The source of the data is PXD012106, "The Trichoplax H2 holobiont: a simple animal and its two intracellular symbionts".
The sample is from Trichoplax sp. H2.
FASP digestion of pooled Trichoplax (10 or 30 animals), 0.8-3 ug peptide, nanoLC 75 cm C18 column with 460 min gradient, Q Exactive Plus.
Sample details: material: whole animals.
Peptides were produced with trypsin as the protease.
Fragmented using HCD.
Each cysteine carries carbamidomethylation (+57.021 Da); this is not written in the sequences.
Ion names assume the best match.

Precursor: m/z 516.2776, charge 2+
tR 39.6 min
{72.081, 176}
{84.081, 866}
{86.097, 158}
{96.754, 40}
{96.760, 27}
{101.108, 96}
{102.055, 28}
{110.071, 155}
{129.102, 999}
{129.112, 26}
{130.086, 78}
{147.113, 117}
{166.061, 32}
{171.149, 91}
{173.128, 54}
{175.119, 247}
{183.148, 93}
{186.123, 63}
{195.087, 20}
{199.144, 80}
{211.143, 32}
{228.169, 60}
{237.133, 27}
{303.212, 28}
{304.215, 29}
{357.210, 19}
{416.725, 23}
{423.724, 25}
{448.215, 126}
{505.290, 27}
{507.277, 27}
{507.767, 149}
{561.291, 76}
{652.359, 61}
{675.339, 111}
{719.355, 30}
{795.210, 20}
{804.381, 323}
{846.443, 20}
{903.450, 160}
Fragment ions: 84.08 [imm(K-NH3)], 804.38 [y_7], 175.12 [y_1], 72.08 [imm(V)], 903.45 [y_8], 86.10 [imm(L/I)], 507.77 [prec-NH3++], 448.22 [y_4], 675.34 [y_6], 101.11 [a_1], 561.29 [y_5], 228.17 [b_2], 211.14 [b_2-NH3], 102.06 [imm(E)], 129.11 [imm(R)], 357.21 [b_3]
Top hit: KVENLGTDR
Reliability: confident, 99%
Mods: none | Elemental formula: C42H74N14O16 | Calculated mass: 1030.5407 Da | Error: -0.1 ppm | Bonds covered: 6 of 8 | Residues the ladder does not order: G6-D8